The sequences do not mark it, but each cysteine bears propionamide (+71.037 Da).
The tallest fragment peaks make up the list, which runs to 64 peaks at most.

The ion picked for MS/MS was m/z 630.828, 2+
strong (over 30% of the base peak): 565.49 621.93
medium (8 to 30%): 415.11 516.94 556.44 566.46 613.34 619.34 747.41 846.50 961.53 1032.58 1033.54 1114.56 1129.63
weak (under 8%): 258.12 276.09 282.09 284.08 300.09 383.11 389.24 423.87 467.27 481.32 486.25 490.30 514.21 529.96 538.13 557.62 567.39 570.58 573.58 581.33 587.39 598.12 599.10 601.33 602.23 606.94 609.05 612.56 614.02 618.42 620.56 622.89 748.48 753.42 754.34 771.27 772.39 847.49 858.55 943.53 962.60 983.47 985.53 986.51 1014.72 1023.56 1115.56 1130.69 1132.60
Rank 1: MPADVKETLEK [firm]
PTMs: none
Elemental formula: C54H93N13O19S
Monoisotopic mass: 1259.6431 Da
Backbone bonds with an ion: 10 of 10
Observed mass: 1259.641 Da
Explained peaks:
y10 2+ 565.49
precursor-H2O 2+ 621.93
y9 2+ 516.94
y7 846.50
y9 1032.58
y6 747.41
y8 961.53
y10 1129.63
y9 isotope 1033.54
b10 1114.56
y10-H2O 2+ 556.44
y5 619.34
b4 415.11
y10 isotope 1130.69
y4 490.30
y8 isotope 962.60
y8 2+ 481.32
b5 514.21
b9 985.53
y6 isotope 748.48
b3 300.09
y7 isotope 847.49
b10 isotope 1115.56
y7 2+ 423.87
b7 771.27
b3-H2O 282.09
b9 isotope 986.51
y5-H2O 601.33
b7-H2O 753.42
y2-H2O 258.12
y3 389.24
y8-H2O 943.53
b7 isotope 772.39

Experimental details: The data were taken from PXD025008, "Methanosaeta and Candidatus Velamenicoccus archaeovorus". Sample conditions: run type: fraction series; organism: Methanosaeta and Candidatus Velamenicoccus archaeovorus (enrichment culture); material: cells; medium: methanogenic medium with limonene as carbon source; fraction: gel slice 10. Protease for the digest: trypsin. Spectra were acquired by CID fragmentation; the instrument was LTQ Orbitrap Velos. The fragment scans are low resolution (about ±0.5 m/z).